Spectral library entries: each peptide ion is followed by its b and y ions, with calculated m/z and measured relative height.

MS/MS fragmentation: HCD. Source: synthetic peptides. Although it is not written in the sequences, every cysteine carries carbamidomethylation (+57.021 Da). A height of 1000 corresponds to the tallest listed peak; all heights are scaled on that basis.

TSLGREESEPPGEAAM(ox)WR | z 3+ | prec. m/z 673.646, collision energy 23
[175.12,3] = y1
[189.09,22] = b2
[302.17,3] = b3
[325.66,5] = y5 2+
[361.20,7] = y2
[387.19,3] = b7 2+
[430.71,4] = b8 2+
[467.22,46] = y8 2+
[495.23,42] = b9 2+
[508.23,13] = y3
[515.74,1000] = y9 2+
[543.76,121] = b10 2+
[579.27,28] = y4
[580.26,10] = y10 2+
[592.28,18] = b11 2+
[620.79,15] = b12 2+
[644.34,4] = b6
[650.31,48] = y5
[685.32,28] = b13 2+
[688.30,5] = y12 2+
[720.83,13] = b14 2+
[756.35,4] = b15 2+
[773.38,21] = b7
[779.35,16] = y6
[829.87,3] = b16 2+
[830.87,2] = y14 2+
[836.37,36] = y7
[859.38,22] = y15 2+
[860.41,24] = b8
[915.93,28] = y16 2+
[933.42,138] = y8
[959.44,7] = y17 2+
[989.45,416] = b9
[1030.48,48] = y9
[1086.51,11] = b10
[1240.58,2] = b12

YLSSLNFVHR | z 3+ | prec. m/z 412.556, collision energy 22
[156.59,4] = y2 2+
[175.12,63] = y1
[206.13,7] = y3 2+
[277.15,152] = b2
[279.66,17] = y4 2+
[312.18,125] = y2
[336.68,44] = y5 2+
[364.19,9] = b3
[393.22,105] = y6 2+
[411.25,121] = y3
[436.74,108] = y7 2+
[451.22,7] = b4
[480.26,1000] = y8 2+
[536.80,199] = y9 2+
[558.31,109] = y4
[564.30,4] = b5
[672.36,140] = y5
[678.35,10] = b6
[785.44,43] = y6
[825.41,4] = b7
[872.47,16] = y7
[959.51,7] = y8

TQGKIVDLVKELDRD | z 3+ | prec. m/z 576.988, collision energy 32
[134.04,78] = y1
[230.11,415] = b2
[287.14,56] = b3
[290.15,136] = y2
[371.71,33] = b7 2+
[388.20,361] = y6 2+
[405.17,68] = y3
[415.23,25] = b4
[428.25,49] = b8 2+
[437.74,107] = y7 2+
[494.28,183] = y8 2+
[518.26,211] = y4
[528.31,67] = b5
[551.79,88] = y9 2+
[601.32,130] = y10 2+
[627.38,59] = b6
[647.30,731] = y5
[657.87,343] = y11 2+
[721.91,82] = y12 2+
[742.41,211] = b7
[750.43,1000] = y13 2+
[775.39,652] = y6
[855.49,177] = b8
[874.46,136] = y7
[987.55,81] = y8
[1102.57,137] = y9
[1201.64,98] = y10

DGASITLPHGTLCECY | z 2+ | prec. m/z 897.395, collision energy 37
[173.06,1000] = b2
[182.08,267] = y1
[244.09,838] = b3
[331.12,475] = b4
[342.11,723] = y2
[444.21,44] = b5
[471.15,41] = y3
[545.26,105] = b6
[631.19,82] = y4
[658.34,31] = b7
[755.39,19] = b8
[892.45,33] = b9
[902.34,44] = y7
[949.47,28] = b10
[1039.40,220] = y8
[1050.52,41] = b11
[1136.45,410] = y9
[1163.61,30] = b12
[1249.53,40] = y10
[1350.58,66] = y11

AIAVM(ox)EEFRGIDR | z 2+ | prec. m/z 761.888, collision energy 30
[175.12,1000] = y1
[185.13,213] = b2
[256.17,366] = b3
[355.23,142] = b4
[382.21,109] = y6 2+
[446.74,172] = y7 2+
[460.25,173] = y4
[634.31,74] = y10 2+
[669.83,72] = y11 2+
[763.42,61] = y6
[1021.51,52] = y8
[1063.52,64] = b9
[1233.63,54] = b11
[1348.66,265] = b12

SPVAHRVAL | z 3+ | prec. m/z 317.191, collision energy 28
[132.10,142] = y1
[185.09,48] = b2
[203.14,63] = y2
[298.19,202] = y5 2+
[324.68,50] = b6 2+
[333.71,191] = y6 2+
[374.22,25] = b7 2+
[383.24,166] = y7 2+
[431.77,151] = y8 2+
[458.31,146] = y4
[595.37,336] = y5
[666.40,1000] = y6
[765.47,335] = y7

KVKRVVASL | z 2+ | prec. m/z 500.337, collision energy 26
[132.10,101] = y1
[219.13,367] = y2
[228.17,108] = b2
[290.17,123] = y3
[355.76,238] = b6 2+
[386.76,46] = y7 2+
[391.27,860] = b7 2+
[434.79,1000] = b8 2+
[436.29,203] = y8 2+
[611.44,85] = b5
[644.41,140] = y6
[710.50,311] = b6
[772.50,826] = y7
[781.54,337] = b7
[868.57,99] = b8
[871.57,763] = y8

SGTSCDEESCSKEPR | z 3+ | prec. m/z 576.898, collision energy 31
[145.06,141] = b2
[246.11,155] = b3
[272.17,591] = y2
[401.21,73] = y3
[432.21,119] = y7 2+
[496.73,73] = y8 2+
[529.31,54] = y4
[561.25,171] = y9 2+
[616.34,69] = y5
[618.76,397] = y10 2+
[698.78,729] = y11 2+
[742.29,1000] = y12 2+
[776.37,47] = y6
[792.82,191] = y13 2+
[821.33,97] = y14 2+
[863.40,103] = y7
[992.45,64] = y8

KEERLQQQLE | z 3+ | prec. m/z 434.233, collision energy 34
[148.06,1000] = y1
[258.14,16] = b2
[261.14,116] = y2
[272.15,18] = b4 2+
[328.69,57] = b5 2+
[387.19,9] = b3
[392.72,242] = b6 2+
[456.75,509] = b7 2+
[457.76,40] = y7 2+
[520.78,312] = b8 2+
[543.29,22] = b4
[577.32,19] = b9 2+
[784.43,77] = b6
[912.49,89] = b7
[1040.55,18] = b8